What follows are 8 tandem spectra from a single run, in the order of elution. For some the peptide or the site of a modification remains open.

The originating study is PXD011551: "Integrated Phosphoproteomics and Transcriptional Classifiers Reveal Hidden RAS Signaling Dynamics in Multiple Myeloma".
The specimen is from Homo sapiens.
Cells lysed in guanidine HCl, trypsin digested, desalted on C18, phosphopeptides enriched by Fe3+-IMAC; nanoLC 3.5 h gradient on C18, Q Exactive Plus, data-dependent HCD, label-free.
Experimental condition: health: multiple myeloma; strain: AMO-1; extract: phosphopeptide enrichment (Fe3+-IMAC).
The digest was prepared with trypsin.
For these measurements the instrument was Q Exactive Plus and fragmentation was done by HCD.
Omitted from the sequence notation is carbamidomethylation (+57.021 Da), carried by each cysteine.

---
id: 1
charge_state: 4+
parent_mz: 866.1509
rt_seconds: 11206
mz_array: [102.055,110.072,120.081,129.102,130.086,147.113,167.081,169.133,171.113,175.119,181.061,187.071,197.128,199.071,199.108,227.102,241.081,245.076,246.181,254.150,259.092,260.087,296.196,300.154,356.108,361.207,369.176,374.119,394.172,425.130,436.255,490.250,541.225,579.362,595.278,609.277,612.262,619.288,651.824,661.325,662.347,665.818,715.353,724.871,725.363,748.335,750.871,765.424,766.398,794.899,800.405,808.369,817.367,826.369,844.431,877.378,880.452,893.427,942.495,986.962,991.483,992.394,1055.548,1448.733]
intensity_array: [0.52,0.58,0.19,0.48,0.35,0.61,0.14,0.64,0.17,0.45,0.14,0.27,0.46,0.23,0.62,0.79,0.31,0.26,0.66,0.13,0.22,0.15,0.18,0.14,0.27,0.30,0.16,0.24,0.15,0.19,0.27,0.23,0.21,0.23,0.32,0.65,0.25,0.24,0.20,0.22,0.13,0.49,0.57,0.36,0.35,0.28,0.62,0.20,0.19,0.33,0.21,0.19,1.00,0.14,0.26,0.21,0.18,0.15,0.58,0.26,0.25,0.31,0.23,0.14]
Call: EGLSGDALSS(ph)PSAPEPVVGT(ph)PDDKLDADYIKR isolated at M+2
Conf.: 0.55
Competing matches: EGLSGDALS(ph)SPSAPEPVVGT(ph)PDDKLDADYIKR isolated at M+2, 0.15; EGLSGDALSSPS(ph)APEPVVGT(ph)PDDKLDADYIKR isolated at M+2, 0.10; EGLS(ph)GDALSSPSAPEPVVGT(ph)PDDKLDADYIKR isolated at M+2, 0.05
Localization is not certain.
Protein's organism: Homo sapiens
Fragment ions for the leading candidate:
m/z 175.119: y1+
m/z 579.362: y4+
m/z 765.424: y6+
m/z 880.452: y7+
m/z 1448.733: y12+
m/z 724.871: y12++
m/z 893.427: y15++
m/z 991.483: y17++
m/z 661.325: y17+++
m/z 187.071: b2+
m/z 300.154: b3+
m/z 794.899: y14-H3PO4++
m/z 844.431: y15-H3PO4++
m/z 942.495: y17-H3PO4++
m/z 1055.548: y19-H3PO4++
m/z 369.176: b4-H2O+
m/z 541.225: b6-H2O+
m/z 612.262: b7-H2O+
m/z 102.055: a1+
m/z 260.087: int(SGD)
m/z 296.196: int(PVV)

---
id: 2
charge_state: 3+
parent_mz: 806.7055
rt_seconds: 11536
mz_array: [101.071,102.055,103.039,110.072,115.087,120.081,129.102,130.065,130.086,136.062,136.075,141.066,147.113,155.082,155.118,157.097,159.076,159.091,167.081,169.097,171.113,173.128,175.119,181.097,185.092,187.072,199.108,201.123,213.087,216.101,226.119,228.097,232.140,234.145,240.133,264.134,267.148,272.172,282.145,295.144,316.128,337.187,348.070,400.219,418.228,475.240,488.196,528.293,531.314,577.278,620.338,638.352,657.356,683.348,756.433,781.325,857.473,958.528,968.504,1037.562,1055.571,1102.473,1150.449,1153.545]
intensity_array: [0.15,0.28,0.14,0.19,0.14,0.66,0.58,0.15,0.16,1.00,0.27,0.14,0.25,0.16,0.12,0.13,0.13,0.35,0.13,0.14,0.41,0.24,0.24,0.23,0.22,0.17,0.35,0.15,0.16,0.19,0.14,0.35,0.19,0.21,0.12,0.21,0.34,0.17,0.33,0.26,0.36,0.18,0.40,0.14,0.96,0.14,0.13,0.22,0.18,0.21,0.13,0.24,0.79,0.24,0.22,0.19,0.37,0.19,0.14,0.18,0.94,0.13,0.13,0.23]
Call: WETTMGEASASIPTTVGS(ph)LPSSK isolated at M+1
Conf.: 0.90
Competing matches: none in contention
Chemical formula: C100H162N25O40PS; Protein's organism: Homo sapiens
Fragment ions:
m/z 147.113: y1+
m/z 234.145: y2+
m/z 418.228: y4+
m/z 531.314: y5+
m/z 1153.545: y11+
m/z 577.278: y11++
m/z 316.128: b2+
m/z 129.102: y1-H2O+
m/z 130.086: y1-NH3+
m/z 400.219: y4-H2O+
m/z 657.356: y7-H3PO4+
m/z 857.473: y9-H3PO4+
m/z 958.528: y10-H3PO4+
m/z 1055.571: y11-H3PO4+
m/z 528.293: y11-H3PO4++
m/z 102.055: immonium E
m/z 159.091: immonium W

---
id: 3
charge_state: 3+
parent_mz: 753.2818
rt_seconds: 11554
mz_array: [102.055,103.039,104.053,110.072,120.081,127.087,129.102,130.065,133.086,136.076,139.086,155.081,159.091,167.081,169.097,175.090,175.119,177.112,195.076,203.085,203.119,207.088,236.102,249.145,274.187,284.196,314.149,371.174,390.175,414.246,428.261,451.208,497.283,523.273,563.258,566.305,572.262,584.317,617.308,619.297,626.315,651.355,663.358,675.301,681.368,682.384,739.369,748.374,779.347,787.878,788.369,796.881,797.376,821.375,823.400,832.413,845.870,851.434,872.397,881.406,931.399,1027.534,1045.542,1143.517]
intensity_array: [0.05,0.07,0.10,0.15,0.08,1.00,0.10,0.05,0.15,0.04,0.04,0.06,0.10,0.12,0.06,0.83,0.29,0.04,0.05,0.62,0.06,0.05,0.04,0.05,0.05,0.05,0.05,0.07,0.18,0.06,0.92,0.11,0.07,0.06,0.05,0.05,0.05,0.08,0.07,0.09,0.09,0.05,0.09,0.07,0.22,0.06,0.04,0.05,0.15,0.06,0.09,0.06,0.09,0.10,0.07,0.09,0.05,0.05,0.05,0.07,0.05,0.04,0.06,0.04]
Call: AMVS(ph)PFHS(ph)PPST(ph)PSS(ph)PGVR
Conf.: 0.65
Competing matches: AMVS(ph)PFHS(ph)PPS(ph)TPSS(ph)PGVR, 0.30
Localization is not certain.
Protein's organism: Homo sapiens
Fragment ions for the leading candidate:
m/z 175.119: y1+
m/z 274.187: y2+
m/z 428.261: y4+
m/z 779.347: y7+
m/z 390.175: y7++
m/z 203.085: b2+
m/z 497.283: y5-H3PO4+
m/z 249.145: y5-H3PO4++
m/z 584.317: y6-H3PO4+
m/z 681.368: y7-H3PO4+
m/z 1143.517: y11-H3PO4+
m/z 572.262: y11-H3PO4++
m/z 371.174: b4-H3PO4+
m/z 175.090: a2+
m/z 127.087: int(PG-CO)
m/z 155.081: int(PG)
m/z 104.053: immonium M
m/z 110.072: immonium H
m/z 120.081: immonium F

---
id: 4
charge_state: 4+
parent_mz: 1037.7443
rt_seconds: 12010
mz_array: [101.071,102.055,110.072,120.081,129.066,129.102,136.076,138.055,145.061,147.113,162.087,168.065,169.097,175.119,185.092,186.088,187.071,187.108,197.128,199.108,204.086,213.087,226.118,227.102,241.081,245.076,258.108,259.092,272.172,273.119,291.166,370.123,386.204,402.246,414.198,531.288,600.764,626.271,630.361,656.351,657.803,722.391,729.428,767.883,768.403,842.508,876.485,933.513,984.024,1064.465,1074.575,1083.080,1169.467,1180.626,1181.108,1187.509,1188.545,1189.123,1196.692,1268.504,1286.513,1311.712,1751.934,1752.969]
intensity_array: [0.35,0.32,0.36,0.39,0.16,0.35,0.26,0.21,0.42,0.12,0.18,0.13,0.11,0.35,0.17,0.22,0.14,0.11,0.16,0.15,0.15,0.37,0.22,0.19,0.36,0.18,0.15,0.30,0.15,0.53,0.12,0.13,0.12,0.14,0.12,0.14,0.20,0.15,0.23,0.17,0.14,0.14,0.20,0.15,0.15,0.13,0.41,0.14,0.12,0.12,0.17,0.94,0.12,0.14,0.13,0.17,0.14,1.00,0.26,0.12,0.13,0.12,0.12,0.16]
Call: EEGSLS(ph)DTEADAVSGQLPDPTTNPSAGKDGPSLLVVEQVR isolated at M+2
Conf.: 0.40
Competing matches: EEGS(ph)LSDTEADAVSGQLPDPTTNPSAGKDGPSLLVVEQVR isolated at M+2, 0.20; EEGSLSDTEADAVS(ph)GQLPDPTTNPSAGKDGPSLLVVEQVR isolated at M+2, 0.15; EEGSLSDT(ph)EADAVSGQLPDPTTNPSAGKDGPSLLVVEQVR isolated at M+2, 0.10
Localization is not certain.
Protein's organism: Homo sapiens
Fragment ions for the leading candidate:
m/z 175.119: y1+
m/z 402.246: y3+
m/z 531.288: y4+
m/z 630.361: y5+
m/z 729.428: y6+
m/z 842.508: y7+
m/z 1196.692: y11+
m/z 1311.712: y12+
m/z 1751.934: y17+
m/z 876.485: y17++
m/z 933.513: y18++
m/z 984.024: y19++
m/z 656.351: y19+++
m/z 1083.080: y21++
m/z 722.391: y21+++
m/z 1189.123: y23++
m/z 259.092: b2+
m/z 1074.575: y21-NH3++
m/z 1180.626: y23-NH3++
m/z 241.081: b2-H2O+
m/z 1286.513: b13-H3PO4+
m/z 102.055: a1+
m/z 129.066: int(AG)
m/z 145.061: int(GS)
m/z 169.097: int(VS-H2O)
m/z 185.092: int(PS)
m/z 186.088: int(GQ)
m/z 187.071: int(EG)
m/z 187.108: int(VS)
m/z 199.108: int(PT)
m/z 213.087: int(PD)
m/z 258.108: int(EQ)
m/z 273.119: int(SGQ)
m/z 386.204: int(SGQL)
m/z 414.198: int(PTTN)
m/z 101.071: immonium Q

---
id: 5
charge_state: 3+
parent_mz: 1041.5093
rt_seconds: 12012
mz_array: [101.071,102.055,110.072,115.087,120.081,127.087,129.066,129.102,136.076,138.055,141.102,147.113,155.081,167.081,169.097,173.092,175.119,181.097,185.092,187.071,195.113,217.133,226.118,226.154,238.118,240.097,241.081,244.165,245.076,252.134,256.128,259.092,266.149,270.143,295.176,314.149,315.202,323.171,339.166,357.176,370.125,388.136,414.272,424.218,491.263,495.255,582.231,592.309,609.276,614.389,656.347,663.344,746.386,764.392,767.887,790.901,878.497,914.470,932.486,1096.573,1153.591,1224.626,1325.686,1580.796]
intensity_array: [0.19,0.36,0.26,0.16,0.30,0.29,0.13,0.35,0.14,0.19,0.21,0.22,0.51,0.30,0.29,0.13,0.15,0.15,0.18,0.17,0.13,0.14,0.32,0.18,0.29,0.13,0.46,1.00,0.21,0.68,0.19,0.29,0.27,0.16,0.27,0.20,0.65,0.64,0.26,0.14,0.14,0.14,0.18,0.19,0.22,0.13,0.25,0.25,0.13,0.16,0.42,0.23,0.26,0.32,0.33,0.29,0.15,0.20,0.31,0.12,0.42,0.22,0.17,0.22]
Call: GPPAPATATPAPTS(ph)PFPSATAGSMTYSLVAPK isolated at M+1
Conf.: 0.85
Competing matches: GPPAPATATPAPT(ph)SPFPSATAGSMTYSLVAPK isolated at M+1, 0.10
Localization is not certain.
Chemical formula: C137H214N33O46PS; Protein's organism: Homo sapiens
Fragment ions for the leading candidate:
m/z 147.113: y1+
m/z 244.165: y2+
m/z 315.202: y3+
m/z 414.272: y4+
m/z 614.389: y6+
m/z 878.497: y8+
m/z 1096.573: y10+
m/z 1153.591: y11+
m/z 1224.626: y12+
m/z 1325.686: y13+
m/z 1580.796: y16+
m/z 790.901: y16++
m/z 155.081: b2+
m/z 252.134: b3+
m/z 323.171: b4+
m/z 491.263: b6+
m/z 592.309: b7+
m/z 663.344: b8+
m/z 764.392: b9+
m/z 932.486: b11+
m/z 129.102: y1-H2O+
m/z 226.154: y2-H2O+
m/z 746.386: b9-H2O+
m/z 914.470: b11-H2O+
m/z 127.087: a2+
m/z 295.176: a4+
m/z 101.071: int(AG-CO)
m/z 129.066: int(AG)
m/z 141.102: int(PA-CO)
m/z 167.081: int(PS-H2O)
m/z 169.097: int(PA)
m/z 173.092: int(AT)
m/z 185.092: int(PS)
m/z 195.113: int(PP)
m/z 238.118: int(PSA-H2O)
m/z 256.128: int(PSA)
m/z 266.149: int(PPA)
m/z 270.143: int(PAT)
m/z 357.176: int(PSAT)
m/z 120.081: immonium F
m/z 136.076: immonium Y

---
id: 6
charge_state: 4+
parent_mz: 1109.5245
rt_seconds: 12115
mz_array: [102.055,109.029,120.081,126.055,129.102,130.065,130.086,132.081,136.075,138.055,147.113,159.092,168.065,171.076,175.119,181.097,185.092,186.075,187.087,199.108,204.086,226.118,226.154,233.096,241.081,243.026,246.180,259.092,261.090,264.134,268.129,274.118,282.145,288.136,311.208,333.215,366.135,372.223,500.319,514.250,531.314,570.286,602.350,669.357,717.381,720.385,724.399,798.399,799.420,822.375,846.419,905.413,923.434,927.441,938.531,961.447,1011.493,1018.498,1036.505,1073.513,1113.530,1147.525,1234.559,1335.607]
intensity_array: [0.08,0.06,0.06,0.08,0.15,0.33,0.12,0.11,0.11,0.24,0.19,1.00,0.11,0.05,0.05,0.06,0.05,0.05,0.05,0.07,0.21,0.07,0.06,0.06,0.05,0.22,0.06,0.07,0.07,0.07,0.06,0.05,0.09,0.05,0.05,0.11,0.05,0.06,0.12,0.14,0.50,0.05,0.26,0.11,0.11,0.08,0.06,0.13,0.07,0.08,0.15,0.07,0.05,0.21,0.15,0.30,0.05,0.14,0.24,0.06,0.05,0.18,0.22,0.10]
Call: KLS(ph)GDQITLPTTVDYSSVPKQTDVEEWTSWDEDAPTSVK isolated at M+2
Conf.: 0.90
Competing matches: none in contention
Chemical formula: C191H295N46O73P; Protein's organism: Homo sapiens
Fragment ions:
m/z 147.113: y1+
m/z 246.180: y2+
m/z 333.215: y3+
m/z 531.314: y5+
m/z 602.350: y6+
m/z 717.381: y7+
m/z 846.419: y8+
m/z 961.447: y9+
m/z 1147.525: y10+
m/z 1234.559: y11+
m/z 1335.607: y12+
m/z 822.375: b7+
m/z 1036.505: b9+
m/z 129.102: y1-H2O+
m/z 130.086: y1-NH3+
m/z 311.208: b3-H3PO4+
m/z 724.399: b7-H3PO4+
m/z 905.413: b8-H2O+
m/z 938.531: b9-H3PO4+
m/z 1018.498: b9-H2O+
m/z 181.097: int(PT-H2O)
m/z 199.108: int(PT)
m/z 226.154: int(PK)
m/z 241.081: int(EE-H2O)
m/z 259.092: int(EE)
m/z 274.118: int(SW)
m/z 288.136: int(WT)
m/z 514.250: int(PTTVD)
m/z 570.286: int(PKQTD)
m/z 669.357: int(PKQTDV)
m/z 102.055: immonium E
m/z 136.075: immonium Y
m/z 159.092: immonium W

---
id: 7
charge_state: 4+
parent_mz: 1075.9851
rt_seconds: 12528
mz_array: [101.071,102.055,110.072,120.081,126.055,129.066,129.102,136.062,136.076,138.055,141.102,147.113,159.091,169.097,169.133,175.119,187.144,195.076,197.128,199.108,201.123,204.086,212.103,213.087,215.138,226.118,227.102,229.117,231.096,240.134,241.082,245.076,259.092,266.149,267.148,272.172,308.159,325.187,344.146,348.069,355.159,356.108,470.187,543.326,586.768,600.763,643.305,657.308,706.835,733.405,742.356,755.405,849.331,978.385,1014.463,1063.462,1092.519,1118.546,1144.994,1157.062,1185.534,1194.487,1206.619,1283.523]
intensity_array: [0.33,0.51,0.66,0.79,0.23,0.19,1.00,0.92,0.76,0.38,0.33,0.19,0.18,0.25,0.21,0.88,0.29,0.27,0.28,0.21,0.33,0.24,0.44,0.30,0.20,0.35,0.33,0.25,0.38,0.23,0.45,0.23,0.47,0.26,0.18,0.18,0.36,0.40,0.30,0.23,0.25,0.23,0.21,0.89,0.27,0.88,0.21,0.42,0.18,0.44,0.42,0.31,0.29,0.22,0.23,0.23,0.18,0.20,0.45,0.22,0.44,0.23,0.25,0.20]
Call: unknown

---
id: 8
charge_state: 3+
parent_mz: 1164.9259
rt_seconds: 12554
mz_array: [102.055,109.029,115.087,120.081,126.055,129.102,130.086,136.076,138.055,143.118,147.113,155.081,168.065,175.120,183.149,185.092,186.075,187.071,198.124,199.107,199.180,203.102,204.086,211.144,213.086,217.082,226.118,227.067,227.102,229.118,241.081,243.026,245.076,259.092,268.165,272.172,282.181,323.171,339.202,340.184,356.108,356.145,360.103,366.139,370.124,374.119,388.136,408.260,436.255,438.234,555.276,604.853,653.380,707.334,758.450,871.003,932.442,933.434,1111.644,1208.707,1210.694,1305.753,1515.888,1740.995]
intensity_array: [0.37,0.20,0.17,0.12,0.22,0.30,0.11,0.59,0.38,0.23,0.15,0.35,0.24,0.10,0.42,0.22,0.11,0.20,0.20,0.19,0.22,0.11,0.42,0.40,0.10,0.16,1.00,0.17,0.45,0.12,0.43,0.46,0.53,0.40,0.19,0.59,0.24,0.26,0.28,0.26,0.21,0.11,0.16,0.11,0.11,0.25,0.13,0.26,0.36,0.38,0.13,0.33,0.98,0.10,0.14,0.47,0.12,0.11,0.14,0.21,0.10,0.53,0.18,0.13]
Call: GIPLAT(ph)GDTS(ph)PEPELLPGAPLPPPKEVINGNIK isolated at M+1
Conf.: 0.30
Competing matches: GIPLATGDT(ph)S(ph)PEPELLPGAPLPPPKEVINGNIK isolated at M+1, 0.20; GIPLAT(ph)GDT(ph)SPEPELLPGAPLPPPKEVINGNIK isolated at M+1, 0.05
Localization is not certain.
Fragment ions for the leading candidate:
m/z 147.113: y1+
m/z 1111.644: y10+
m/z 1208.707: y11+
m/z 604.853: y11++
m/z 1305.753: y12+
m/z 653.380: y12++
m/z 1515.888: y14+
m/z 758.450: y14++
m/z 1740.995: y17+
m/z 871.003: y17++
m/z 268.165: b3+
m/z 129.102: y1-H2O+
m/z 130.086: y1-NH3+
m/z 143.118: a2+
m/z 226.118: int(PGA)
m/z 282.181: int(PLA)
m/z 323.171: int(PGAP)
m/z 339.202: int(LPGA)
m/z 340.184: int(PEL)
m/z 356.145: int(EPE)
m/z 436.255: int(PGAPL)
m/z 102.055: immonium E